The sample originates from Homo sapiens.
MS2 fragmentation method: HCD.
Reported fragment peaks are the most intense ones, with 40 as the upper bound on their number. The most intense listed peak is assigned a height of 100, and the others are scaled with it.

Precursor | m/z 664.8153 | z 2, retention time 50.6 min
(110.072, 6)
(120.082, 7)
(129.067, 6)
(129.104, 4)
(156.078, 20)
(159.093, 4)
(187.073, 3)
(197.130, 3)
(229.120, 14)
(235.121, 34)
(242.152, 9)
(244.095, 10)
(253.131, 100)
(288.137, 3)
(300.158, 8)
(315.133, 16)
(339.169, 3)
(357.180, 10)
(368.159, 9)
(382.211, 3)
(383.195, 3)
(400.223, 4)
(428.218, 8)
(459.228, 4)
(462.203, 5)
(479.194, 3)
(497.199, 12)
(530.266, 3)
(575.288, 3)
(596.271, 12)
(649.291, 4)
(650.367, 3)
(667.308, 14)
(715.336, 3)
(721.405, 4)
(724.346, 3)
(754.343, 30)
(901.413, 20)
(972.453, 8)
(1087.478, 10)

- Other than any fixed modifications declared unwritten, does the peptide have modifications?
  Yes, specifically deamidation on Q10.

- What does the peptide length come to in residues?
  It has 13 residues.

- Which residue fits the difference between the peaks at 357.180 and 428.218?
  The distance between the peaks is 71.038, which fits the residue mass of alanine (A), 71.037.

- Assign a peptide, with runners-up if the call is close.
  - GALDAFSAVQ[Deamidated]DPH, 99%

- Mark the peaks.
  y(1)	156.078
y(2)	253.131
y(3)	368.159
y(4)	497.199
y(5)	596.271
y(6)	667.308
y(7)	754.343
y(8)	901.413
y(9)	972.453
y(10)	1087.478
b(2)	129.067
b(3)	242.152
b(4)	357.180
b(5)	428.218
b(6)	575.288
y(2)-H2O	235.121
y(4)-H2O	479.194
b(4)-H2O	339.169
a(5)	400.223
int. DA	187.073
int. LD	229.120
int. ALD	300.158
immonium H	110.072
immonium F	120.082